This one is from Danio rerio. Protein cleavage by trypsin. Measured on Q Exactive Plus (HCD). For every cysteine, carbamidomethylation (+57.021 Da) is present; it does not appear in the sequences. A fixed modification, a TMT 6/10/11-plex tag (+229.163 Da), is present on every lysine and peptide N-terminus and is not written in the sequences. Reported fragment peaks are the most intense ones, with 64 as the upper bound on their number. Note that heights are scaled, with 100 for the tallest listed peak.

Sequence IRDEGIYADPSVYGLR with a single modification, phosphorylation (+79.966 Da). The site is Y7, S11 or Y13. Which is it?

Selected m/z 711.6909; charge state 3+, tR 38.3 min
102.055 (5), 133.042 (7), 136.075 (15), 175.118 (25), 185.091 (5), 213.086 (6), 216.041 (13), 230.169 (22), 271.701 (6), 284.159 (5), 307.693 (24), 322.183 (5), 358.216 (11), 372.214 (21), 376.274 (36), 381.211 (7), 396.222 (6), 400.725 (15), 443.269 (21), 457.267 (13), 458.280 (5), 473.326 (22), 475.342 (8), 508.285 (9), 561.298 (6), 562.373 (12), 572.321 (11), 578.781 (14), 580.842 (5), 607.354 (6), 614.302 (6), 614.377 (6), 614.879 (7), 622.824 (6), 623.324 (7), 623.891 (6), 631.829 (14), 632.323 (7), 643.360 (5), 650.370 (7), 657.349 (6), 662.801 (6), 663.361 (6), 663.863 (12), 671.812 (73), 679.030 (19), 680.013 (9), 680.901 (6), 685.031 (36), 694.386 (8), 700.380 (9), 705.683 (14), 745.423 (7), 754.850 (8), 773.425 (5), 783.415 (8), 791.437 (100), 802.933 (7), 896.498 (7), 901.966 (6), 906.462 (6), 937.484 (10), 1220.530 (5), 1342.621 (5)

The peptide is IRDEGIY(+79.97)ADPSVYGLR; the site is Y7. Looking at b7^2 at 578.781, b9^2 at 671.812 and y7 at 791.437, the match is with Y7, not with S11. b7^2 at 578.781, b9^2 at 671.812 and y7 at 791.437 will fit Y7 but will not fit Y13.

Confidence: confident
Fragment ions:
- 175.118: y1
- 508.285: y4
- 607.354: y5
- 694.386: y6
- 791.437: y7
- 396.222: y7^2
- 906.462: y8
- 1220.530: y10
- 614.377: b3
- 307.693: b3^2
- 372.214: b4^2
- 400.725: b5^2
- 457.267: b6^2
- 578.781: b7^2
- 614.302: b8^2
- 1342.621: b9
- 671.812: b9^2
- 773.425: y7-H2O
- 783.415: b5-NH3
- 896.498: b6-NH3
- 662.801: b9-H2O^2
- 754.850: b11-H2O^2
- 679.030: prec-H3PO4^3
- 705.683: prec-H2O^3
- 185.091: internal-PS
- 213.086: internal-DP
- 284.159: internal-PSV
- 102.055: immonium E
- 136.075: immonium Y
- 216.041: immonium Y(ph)
- 230.169: cleaved tag